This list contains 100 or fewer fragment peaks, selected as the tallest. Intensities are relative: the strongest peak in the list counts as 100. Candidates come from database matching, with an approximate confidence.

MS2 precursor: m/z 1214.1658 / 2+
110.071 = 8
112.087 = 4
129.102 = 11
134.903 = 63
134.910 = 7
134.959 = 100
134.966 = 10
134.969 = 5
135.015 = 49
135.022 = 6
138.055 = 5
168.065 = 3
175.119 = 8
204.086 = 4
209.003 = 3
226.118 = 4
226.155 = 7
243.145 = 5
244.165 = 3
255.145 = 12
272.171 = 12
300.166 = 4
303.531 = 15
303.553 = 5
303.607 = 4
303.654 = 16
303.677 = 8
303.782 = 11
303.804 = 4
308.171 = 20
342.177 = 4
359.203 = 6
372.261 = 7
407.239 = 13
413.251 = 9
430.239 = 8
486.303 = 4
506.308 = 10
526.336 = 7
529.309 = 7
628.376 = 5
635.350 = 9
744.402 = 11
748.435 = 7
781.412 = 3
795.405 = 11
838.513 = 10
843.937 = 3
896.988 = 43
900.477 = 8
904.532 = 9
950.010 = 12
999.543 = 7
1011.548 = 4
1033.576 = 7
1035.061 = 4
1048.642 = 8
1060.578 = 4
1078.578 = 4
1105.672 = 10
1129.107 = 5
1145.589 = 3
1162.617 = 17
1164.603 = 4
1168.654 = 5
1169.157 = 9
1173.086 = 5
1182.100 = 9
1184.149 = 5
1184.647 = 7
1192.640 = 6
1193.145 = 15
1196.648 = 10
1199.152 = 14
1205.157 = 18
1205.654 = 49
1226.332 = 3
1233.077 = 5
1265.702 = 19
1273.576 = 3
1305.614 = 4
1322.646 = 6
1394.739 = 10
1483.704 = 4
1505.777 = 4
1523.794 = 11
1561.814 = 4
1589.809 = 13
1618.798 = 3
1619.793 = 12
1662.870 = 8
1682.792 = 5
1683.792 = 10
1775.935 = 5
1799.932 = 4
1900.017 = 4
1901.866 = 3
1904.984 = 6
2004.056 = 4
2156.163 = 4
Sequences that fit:
1. GLHVVEIREEC[+57.0215]GPLPIVVASPR (0.99)
PTMs: carbamidomethylation on C11
Elemental formula: C107H179N31O31S
Calculated mass: 2426.3104 Da
Precursor mass error: +2.7 ppm
Explained intensity: 46%
Bond coverage: 19 of 21
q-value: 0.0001
Organism: Homo sapiens
Measured neutral mass: 2426.317 Da
Residues whose order the peaks leave open: G1-L2, P13-L14
Explained peaks: y1 175.12, y2 272.17, y3 359.20, y4 430.24, y5 529.31, y6 628.38, y8 838.51, y10 1048.64, y11 1105.67, y12 1265.70, y13 1394.74, y14 1523.79, y16(2+) 896.99, y19(2+) 1060.58, y20(2+) 1129.11, b3 308.17, b4 407.24, b5 506.31, b6 635.35, b7 748.44, b8 904.53, b9 1033.58, b10 1162.62, b11 1322.65, b14 1589.81, b14(2+) 795.41, b15(2+) 843.94, b16 1799.93, b16(2+) 900.48, b17(2+) 950.01, b18(2+) 999.54, b19(2+) 1035.06, b20 2156.16, b20(2+) 1078.58, y2-NH3 255.15, y3-NH3 342.18, y14-H2O 1505.78, y15-NH3 1662.87, y16-NH3 1775.94, y17-NH3 1904.98, y18-NH3 2004.06, b10-NH3 1145.59, b11-NH3 1305.61, a14 1561.81, precursor-H2O(2+) 1205.16, precursor-NH3(2+) 1205.65, H immonium 110.07, R-NH3 immonium 112.09

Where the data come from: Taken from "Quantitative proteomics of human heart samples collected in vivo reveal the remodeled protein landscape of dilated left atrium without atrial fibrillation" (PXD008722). Sample: Homo sapiens. Sample conditions: material: right atrium biopsy; clinical group: mitral valve regurgitation; fraction: 4. The enzyme used for digestion was trypsin. How were the spectra acquired? On Q Exactive, using HCD.